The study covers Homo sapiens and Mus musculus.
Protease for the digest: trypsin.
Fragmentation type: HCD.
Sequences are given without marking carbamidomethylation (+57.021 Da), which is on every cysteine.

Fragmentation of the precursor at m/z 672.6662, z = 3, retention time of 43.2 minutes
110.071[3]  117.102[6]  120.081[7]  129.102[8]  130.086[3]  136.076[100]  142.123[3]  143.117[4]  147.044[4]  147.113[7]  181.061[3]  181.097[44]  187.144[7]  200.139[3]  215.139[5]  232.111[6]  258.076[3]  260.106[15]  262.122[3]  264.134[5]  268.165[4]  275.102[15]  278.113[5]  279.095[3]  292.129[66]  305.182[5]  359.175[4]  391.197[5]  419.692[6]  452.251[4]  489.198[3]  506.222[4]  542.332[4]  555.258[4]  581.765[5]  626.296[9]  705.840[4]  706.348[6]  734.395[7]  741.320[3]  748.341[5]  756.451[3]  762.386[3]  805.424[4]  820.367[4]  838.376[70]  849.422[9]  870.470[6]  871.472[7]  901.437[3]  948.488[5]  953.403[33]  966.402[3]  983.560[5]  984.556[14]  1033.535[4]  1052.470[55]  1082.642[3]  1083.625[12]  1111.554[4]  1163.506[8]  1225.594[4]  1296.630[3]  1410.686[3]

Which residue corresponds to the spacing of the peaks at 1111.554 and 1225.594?
Measured gap 114.040 versus residue mass 114.043: a match to asparagine (N).

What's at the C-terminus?
K (lysine).

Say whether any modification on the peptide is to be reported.
No, none to report.

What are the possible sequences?
LTDYINANYVDGYNRPK
Conf.: 99%
Next best: nothing close

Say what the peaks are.
129.102	y1-H2O+
130.086	y1-NH3+
136.076	immonium Y
147.113	y1+
187.144	a2+
215.139	b2+
391.197	YIN internal
506.222	DYIN internal
705.840	y12++
734.395	y6+
762.386	y13++
849.422	y7+
901.437	y15++
948.488	y8+
1111.554	y9+
1225.594	y10+
1296.630	y11+
1410.686	y12+

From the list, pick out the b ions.
b2.

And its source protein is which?
Receptor-type tyrosine-protein phosphatase zeta (PTPRZ1, P23471, Homo sapiens), residues 1779 to 1795 (shared; other genes: 1).

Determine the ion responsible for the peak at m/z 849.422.
m/z 849.422 = y7+; the last 7 residues (DGYNRPK), charge 1+.